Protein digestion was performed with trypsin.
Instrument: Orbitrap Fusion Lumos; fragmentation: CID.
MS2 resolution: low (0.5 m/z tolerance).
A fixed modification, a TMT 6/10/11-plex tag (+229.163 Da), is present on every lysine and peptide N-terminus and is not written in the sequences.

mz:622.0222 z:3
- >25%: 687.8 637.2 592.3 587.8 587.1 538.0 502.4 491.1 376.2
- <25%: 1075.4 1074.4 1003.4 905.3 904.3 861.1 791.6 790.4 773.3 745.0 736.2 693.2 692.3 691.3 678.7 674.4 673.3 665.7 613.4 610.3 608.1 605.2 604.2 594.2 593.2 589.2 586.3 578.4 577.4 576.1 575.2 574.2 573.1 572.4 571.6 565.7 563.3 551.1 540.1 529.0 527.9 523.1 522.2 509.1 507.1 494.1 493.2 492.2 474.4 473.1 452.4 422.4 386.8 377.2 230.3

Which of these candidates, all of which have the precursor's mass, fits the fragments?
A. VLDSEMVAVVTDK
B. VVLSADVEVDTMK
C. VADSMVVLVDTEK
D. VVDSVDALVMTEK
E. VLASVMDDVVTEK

Choice A, VLDSEMVAVVTDK. b and y ion matches: 10 for A, 3 for B, 1 for C, 1 for D and 1 for E.

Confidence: confident
Peaks accounted for:
376.2,y1
377.2,y1 M+1
491.1,y2
492.2,y2 M+1
502.4,b7(2+)
538.0,b8(2+)
587.1,b9(2+)
592.3,y3
593.2,y3 M+1
637.2,b10(2+)
678.7,b11-18(2+) or b11-17(2+)
687.8,b11(2+)
691.3,y4
692.3,y4 M+1
790.4,y5
904.3,b6
905.3,b6 M+1
1003.4,b7
1074.4,b8